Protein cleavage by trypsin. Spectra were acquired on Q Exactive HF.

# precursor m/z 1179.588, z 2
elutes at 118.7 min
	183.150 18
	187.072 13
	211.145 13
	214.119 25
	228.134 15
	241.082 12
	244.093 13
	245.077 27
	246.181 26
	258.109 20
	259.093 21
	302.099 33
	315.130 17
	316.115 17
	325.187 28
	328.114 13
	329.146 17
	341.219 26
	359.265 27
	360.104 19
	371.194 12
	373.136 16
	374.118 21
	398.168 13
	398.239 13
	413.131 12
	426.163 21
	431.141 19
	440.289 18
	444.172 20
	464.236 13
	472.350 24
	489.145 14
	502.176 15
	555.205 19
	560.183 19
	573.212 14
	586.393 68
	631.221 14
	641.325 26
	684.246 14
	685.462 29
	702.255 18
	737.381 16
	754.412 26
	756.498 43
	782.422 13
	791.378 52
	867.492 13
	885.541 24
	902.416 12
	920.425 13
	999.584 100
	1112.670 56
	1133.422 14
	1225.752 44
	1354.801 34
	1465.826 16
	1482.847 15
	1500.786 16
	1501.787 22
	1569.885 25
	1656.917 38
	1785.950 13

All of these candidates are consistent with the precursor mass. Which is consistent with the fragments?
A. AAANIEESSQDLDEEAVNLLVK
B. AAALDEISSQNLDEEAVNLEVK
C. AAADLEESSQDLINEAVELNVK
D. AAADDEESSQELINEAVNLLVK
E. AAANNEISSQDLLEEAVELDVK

Option D.

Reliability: very high, 99%
Peaks accounted for:
mz,ion
999.58,y9
586.39,y5
1112.67,y10
1225.75,y11
756.50,y7
1656.92,y15
1354.80,y12
302.10,ADD internal
685.46,y6
359.27,y3
245.08,DE internal
341.22,LIN internal
246.18,y2
214.12,b3
1569.89,y14
472.35,y4
885.54,y8
374.12,DEE internal
259.09,EE internal
426.16,b5-18
258.11,QE internal
444.17,b5
431.14,ADDE internal
555.21,b6-18
360.10,DDE internal
440.29,VNLL internal
702.26,b7
329.15,b4
315.13,NEA internal
373.14,AADD internal
1465.83,y13-17
228.13,IN internal
1482.85,y13
489.15,DDEE internal
1133.42,b11
573.21,b6
684.25,b7-18
398.24,AVNL internal
244.09,NE internal
187.07,AD internal
1785.95,y16
241.08,EE-18 internal
371.19,QEL internal
Likely co-fragmented peptide: LLDFGVHPPTIYFPLNVEEGMMIEPTETESK (3+, m/z 1178.58): y4 464.24, b7 782.42, y7 791.38, y8 920.43, b13 1500.79